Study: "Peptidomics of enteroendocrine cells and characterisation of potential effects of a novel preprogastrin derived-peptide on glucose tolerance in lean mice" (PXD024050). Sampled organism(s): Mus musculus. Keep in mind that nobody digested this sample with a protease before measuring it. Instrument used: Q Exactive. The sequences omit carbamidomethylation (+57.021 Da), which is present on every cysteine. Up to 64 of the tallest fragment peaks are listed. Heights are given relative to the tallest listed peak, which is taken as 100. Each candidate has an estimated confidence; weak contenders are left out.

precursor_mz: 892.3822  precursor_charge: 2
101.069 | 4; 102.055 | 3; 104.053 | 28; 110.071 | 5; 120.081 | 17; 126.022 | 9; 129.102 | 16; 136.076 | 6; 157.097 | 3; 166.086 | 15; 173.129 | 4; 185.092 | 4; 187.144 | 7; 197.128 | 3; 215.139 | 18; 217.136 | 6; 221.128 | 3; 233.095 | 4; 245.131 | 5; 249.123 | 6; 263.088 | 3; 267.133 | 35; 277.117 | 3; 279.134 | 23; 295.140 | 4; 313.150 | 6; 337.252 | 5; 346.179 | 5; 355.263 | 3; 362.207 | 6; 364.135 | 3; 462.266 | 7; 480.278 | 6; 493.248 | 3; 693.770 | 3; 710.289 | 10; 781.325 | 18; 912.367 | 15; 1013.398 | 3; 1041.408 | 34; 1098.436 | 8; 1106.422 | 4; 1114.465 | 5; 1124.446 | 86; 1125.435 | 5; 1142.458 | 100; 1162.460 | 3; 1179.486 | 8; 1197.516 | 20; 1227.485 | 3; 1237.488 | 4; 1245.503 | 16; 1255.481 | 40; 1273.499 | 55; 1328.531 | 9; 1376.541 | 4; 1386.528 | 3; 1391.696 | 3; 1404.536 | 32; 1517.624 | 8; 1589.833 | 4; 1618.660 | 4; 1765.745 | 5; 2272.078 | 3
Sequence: PSQMEHAMETMMLTF
Match probability: 0.98
Other contenders: -
PTMs: none; Molecular formula: C75H118N18O24S4; Theoretical neutral mass: 1782.7449 Da; Precursor mass error: +2.8 ppm; Intensity explained: 79%; Backbone bonds with an ion: 11 of 14; Order not fixed by the main ion series: P1-S2, M4-H6
Assignments:
- 166.09: y1
- 267.13: y2
- 185.09: b2
- 313.15: b3
- 710.29: b6
- 781.33: b7
- 912.37: b8
- 1041.41: b9
- 1142.46: b10
- 1273.50: b11
- 1404.54: b12
- 1517.62: b13
- 1618.66: b14
- 249.12: y2-18
- 362.21: y3-18
- 493.25: y4-18
- 295.14: b3-18
- 1124.45: b10-18
- 1125.44: b10-17
- 1255.48: b11-18
- 1386.53: b12-18
- 693.77: b12-18(2+)
- 157.10: a2
- 1114.47: a10
- 1245.50: a11
- 1376.54: a12
- 187.14: int. LT-28
- 197.13: int. LT-18
- 215.14: int. LT
- 217.14: int. ML-28
- 233.10: int. TM
- 245.13: int. ML
- 263.09: int. MM
- 346.18: int. MLT
- 364.14: int. TMM
- 102.06: imm(E)
- 104.05: imm(M)
- 110.07: imm(H)
- 120.08: imm(F)